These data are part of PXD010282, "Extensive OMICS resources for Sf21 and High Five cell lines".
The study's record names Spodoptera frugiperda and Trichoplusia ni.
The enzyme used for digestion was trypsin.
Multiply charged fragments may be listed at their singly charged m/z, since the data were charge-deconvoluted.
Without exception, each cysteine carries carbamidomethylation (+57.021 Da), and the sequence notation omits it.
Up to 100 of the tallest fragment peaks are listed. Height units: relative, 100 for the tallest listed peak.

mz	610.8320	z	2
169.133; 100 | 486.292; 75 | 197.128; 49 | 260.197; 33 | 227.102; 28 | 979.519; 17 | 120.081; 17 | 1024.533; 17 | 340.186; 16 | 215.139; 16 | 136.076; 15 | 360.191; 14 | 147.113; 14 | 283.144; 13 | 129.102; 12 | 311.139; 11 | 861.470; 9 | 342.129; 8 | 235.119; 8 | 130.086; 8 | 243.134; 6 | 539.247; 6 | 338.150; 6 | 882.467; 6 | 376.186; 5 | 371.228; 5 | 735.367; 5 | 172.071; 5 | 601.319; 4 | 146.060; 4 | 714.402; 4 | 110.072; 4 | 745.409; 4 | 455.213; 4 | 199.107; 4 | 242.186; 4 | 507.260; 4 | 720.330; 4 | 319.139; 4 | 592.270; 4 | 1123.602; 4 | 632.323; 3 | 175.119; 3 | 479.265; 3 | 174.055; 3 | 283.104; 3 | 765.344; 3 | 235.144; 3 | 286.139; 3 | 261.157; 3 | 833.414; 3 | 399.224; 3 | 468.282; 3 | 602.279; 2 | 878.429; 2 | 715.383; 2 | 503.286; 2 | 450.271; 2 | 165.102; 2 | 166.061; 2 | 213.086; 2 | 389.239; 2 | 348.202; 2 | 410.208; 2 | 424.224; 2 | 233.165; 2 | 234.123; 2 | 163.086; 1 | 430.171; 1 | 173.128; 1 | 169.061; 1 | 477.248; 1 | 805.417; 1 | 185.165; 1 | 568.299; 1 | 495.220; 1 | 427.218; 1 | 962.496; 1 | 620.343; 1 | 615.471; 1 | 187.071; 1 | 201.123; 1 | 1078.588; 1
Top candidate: PVYFLDPEIK (60%); PVYFIDPEIK (35%)
I/L variants: identical fragment masses.
Neutral mass: 1219.649 Da
Fragment matches, taking the likeliest candidate: a2+ = 169.133, y4+ = 486.292, b2+ = 197.128, y2+ = 260.197, int PE = 227.102, imm F = 120.081, y8+ = 1024.533, int PEI = 340.186, int EI-CO = 215.139, imm Y = 136.076, b3+ = 360.191, y1+ = 147.113, int YF-CO = 283.144, y1-H2O+ = 129.102, int YF = 311.139, y7+ = 861.470, int DPE = 342.129, y1-NH3+ = 130.086, int EI = 243.134, int YFLD = 539.247, int FLD = 376.186, y3-H2O+ = 371.228, b6+ = 735.367, y5+ = 601.319, y6+ = 714.402, int LDPE = 455.213, int PE-CO = 199.107, y2-H2O+ = 242.186, b4+ = 507.260, y9+ = 1123.602, a4+ = 479.265, y4-H2O+ = 468.282, int DP = 213.086, y3+ = 389.239, int VYF = 410.208, int YFL = 424.224, b5+ = 620.343